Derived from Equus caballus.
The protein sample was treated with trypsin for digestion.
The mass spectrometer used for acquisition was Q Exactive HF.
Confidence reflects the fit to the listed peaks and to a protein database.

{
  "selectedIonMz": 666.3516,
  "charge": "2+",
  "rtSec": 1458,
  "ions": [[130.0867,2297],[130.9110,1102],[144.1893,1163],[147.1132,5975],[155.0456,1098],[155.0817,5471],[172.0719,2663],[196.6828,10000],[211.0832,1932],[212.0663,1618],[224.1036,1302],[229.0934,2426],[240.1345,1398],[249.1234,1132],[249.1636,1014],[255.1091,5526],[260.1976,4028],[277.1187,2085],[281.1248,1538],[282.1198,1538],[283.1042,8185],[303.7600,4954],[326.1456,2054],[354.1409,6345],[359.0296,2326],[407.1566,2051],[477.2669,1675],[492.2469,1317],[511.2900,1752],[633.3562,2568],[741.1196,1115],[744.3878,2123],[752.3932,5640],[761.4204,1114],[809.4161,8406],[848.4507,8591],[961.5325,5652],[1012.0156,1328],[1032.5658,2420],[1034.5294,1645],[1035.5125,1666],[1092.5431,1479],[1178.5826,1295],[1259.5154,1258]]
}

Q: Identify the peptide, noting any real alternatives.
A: {"GNGAAISQGVQTTK": "98%"}

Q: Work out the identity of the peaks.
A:
y1 147.1132
y4 477.2669
y6 633.3562
y7 761.4204
y8 848.4507
y9 961.5325
y10 1032.5658
b2 172.0719
b3 229.0934
y1-NH3 130.0867
y7-NH3 744.3878
b2-NH3 155.0456
b3-H2O 211.0832
b3-NH3 212.0663
b4-H2O 282.1198
b4-NH3 283.1042
b5-NH3 354.1409

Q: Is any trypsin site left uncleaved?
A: Missed sites: 0.

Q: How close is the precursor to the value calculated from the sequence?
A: Theoretical m/z = 666.3493, thus error = +3.4 ppm.

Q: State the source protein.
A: Immmunoglobulin lambda light chain variable region (IGL, A0A0A1E3W4), residues 173 to 186.